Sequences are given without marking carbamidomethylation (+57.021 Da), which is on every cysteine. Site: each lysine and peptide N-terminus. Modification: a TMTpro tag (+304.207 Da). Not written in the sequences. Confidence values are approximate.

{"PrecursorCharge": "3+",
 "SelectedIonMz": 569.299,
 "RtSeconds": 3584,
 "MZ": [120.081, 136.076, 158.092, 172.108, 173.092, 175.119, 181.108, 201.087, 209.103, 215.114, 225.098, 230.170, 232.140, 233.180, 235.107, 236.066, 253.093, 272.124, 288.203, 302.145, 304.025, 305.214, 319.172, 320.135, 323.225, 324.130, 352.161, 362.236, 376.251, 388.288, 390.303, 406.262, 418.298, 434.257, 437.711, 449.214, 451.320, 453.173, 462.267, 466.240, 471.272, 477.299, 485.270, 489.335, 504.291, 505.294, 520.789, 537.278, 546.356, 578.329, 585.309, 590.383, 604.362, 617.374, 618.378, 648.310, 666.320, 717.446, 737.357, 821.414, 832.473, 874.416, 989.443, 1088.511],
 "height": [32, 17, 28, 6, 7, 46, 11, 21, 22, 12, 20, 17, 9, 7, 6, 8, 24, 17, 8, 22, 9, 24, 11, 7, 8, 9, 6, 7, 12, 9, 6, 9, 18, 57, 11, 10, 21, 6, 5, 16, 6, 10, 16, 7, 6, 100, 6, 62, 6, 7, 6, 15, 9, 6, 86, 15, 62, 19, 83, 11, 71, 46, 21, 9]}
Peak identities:
- 175.119: y1 +R
- 232.140: y2 +G
- 319.172: y3 +S
- 466.240: y4 +F
- 537.278: y5 +A
- 666.320: y6 +E
- 737.357: y7 +A
- 874.416: y8 +H
- 437.711: y8^2+
- 989.443: y9 +D
- 1088.511: y10 +V
- 434.257: b1 +E
- 505.294: b2 +A
- 618.378: b3 +L
- 717.446: b4 +V
- 832.473: b5 +D
- 485.270: b6^2+ +H
- 520.789: b7^2+ +A
- 585.309: b8^2+ +E
- 158.092: y1-17
- 215.114: y2-17
- 302.145: y3-17
- 449.214: y4-17
- 648.310: y6-18
- 406.262: a1
- 477.299: a2
- 590.383: a3
- 173.092: int. AE-28
- 181.108: int. HA-28
- 201.087: int. AE
- 209.103: int. HA
- 225.098: int. DH-28
- 235.107: int. FS
- 253.093: int. DH
- 272.124: int. AEA
- 324.130: int. DHA
- 352.161: int. VDH
- 453.173: int. DHAE
- 120.081: immonium F
- 305.214: tag ion
Matches:
* EALVDHAEAFSGR	confident
Chemical formula: C68[13C]7H117N19[15N]2O24
Calculated mass: 1704.8756 Da
Intensity explained: 83%
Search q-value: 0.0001
Observed mass: 1704.875 Da
Order not shown by the fragments: none

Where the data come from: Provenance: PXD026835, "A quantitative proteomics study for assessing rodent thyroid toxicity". The sample analysed here came from Rattus norvegicus. Sample details: strain: Wistar (RjHan:WI), male; material: liver; fraction: 2. The enzyme used for digestion was trypsin. Which instrument and fragmentation? Q Exactive HF and HCD.